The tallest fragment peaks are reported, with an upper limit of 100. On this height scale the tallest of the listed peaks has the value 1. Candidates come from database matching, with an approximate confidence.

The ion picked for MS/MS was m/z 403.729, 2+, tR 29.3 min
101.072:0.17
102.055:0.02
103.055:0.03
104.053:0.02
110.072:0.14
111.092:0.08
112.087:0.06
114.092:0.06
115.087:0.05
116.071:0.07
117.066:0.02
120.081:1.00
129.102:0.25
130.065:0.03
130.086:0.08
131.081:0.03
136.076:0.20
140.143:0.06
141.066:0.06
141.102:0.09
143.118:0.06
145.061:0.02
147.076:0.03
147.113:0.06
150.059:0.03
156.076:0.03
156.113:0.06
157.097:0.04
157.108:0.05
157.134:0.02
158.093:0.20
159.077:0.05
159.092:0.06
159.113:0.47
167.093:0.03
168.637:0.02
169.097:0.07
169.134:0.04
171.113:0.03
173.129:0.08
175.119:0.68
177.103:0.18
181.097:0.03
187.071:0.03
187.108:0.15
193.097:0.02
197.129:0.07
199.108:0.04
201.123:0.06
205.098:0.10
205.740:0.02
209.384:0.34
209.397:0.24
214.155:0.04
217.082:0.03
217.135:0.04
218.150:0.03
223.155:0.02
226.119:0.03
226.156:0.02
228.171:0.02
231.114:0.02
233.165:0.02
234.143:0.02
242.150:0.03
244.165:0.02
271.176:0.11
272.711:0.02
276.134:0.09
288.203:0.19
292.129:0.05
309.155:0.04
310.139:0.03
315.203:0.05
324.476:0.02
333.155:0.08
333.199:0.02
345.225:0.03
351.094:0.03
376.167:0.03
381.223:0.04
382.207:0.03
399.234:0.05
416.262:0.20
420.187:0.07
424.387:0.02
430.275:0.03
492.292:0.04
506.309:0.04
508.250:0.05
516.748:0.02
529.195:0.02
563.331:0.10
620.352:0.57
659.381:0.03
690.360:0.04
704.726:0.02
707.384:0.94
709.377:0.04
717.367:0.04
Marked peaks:
175.119 → y1 +R
288.203 → y2 +L
416.262 → y3 +Q
563.331 → y4 +F
620.352 → y5 +G
707.384 → y6 +S
187.108 → b2 +VS
157.108 → y1-H2O
158.093 → y1-NH3
271.176 → y2-NH3
399.234 → y3-NH3
690.360 → y6-NH3
169.097 → b2-H2O
226.119 → b3-H2O
159.113 → a2
117.066 → internal SG-CO
145.061 → internal SG
177.103 → internal GF-CO
205.098 → internal GF
214.155 → internal QL-CO
242.150 → internal QL
276.134 → internal FQ
292.129 → internal SGF
333.155 → internal GFQ
420.187 → internal SGFQ
101.072 → immonium Q
112.087 → immonium R-NH3
120.081 → immonium F
Best candidate: VSGFQLR
Chance of being right: 99%
Monoisotopic mass: 805.4446 Da; Share of listed intensity explained: 61%; Precursor neutral mass: 805.443 Da; Stretches of unproven order: none

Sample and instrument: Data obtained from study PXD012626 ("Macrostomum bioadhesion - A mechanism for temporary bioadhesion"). The origin of the sample is Macrostomum lignano. The sample: strain: DV1. The digestion used trypsin. Mass spectrometer Q Exactive, fragmentation HCD.